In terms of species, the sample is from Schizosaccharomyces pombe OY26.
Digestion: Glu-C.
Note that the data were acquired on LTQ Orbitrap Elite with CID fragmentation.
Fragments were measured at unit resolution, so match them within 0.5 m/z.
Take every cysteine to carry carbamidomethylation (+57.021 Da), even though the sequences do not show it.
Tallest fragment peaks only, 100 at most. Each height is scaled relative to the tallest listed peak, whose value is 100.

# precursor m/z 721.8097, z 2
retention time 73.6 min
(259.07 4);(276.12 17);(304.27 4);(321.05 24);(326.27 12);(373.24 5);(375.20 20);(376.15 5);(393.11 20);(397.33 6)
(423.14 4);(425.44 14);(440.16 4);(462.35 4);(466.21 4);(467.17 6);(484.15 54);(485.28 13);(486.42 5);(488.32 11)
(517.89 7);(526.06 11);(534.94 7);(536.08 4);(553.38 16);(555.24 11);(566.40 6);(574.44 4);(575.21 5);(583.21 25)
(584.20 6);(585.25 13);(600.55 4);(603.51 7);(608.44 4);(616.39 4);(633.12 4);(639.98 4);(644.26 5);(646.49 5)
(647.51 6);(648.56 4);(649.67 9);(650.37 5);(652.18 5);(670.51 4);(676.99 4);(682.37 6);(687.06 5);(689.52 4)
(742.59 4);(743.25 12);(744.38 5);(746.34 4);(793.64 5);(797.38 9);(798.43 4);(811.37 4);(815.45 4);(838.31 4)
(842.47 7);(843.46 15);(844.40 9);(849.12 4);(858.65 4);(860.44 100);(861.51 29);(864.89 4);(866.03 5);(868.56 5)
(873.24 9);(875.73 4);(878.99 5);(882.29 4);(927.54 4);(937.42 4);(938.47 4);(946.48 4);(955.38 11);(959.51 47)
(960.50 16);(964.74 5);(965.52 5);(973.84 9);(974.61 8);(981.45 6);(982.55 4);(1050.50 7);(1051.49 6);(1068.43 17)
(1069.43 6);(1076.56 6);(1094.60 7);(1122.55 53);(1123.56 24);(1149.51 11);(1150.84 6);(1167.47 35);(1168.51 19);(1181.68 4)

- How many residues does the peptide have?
  It contains 11 residues.

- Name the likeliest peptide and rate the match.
  1) CCYVCPDIVKE (0.99)

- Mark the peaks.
  276.12: y2+
375.20: y3+
488.32: y4+
860.44: y7+
959.51: y8+
1122.55: y9+
321.05: b2+
484.15: b3+
583.21: b4+
743.25: b5+
955.38: b7+
1068.43: b8+
1167.47: b9+
585.25: y5-H2O+
682.37: y6-H2O+
842.47: y7-H2O+
843.46: y7-NH3+
466.21: b3-H2O+
1149.51: b9-H2O+
555.24: a4+
376.15: y3+ iso1
485.28: b3+ iso1
584.20: b4+ iso1
744.38: b5+ iso1
844.40: y7-NH3+ iso1
861.51: y7+ iso1
960.50: y8+ iso1
1069.43: b8+ iso1
1123.56: y9+ iso1
1168.51: b9+ iso1

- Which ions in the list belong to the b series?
  b2, b3, b4, b5, b7, b8 and b9.

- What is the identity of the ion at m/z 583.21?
  m/z 583.21 = b4+; the first 4 residues (CCYV), charge 1+.

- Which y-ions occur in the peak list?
  y2, y3, y4, y7, y8 and y9.

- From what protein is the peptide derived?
  Actin-related protein 3 (act2, P32390), residues 244 to 254.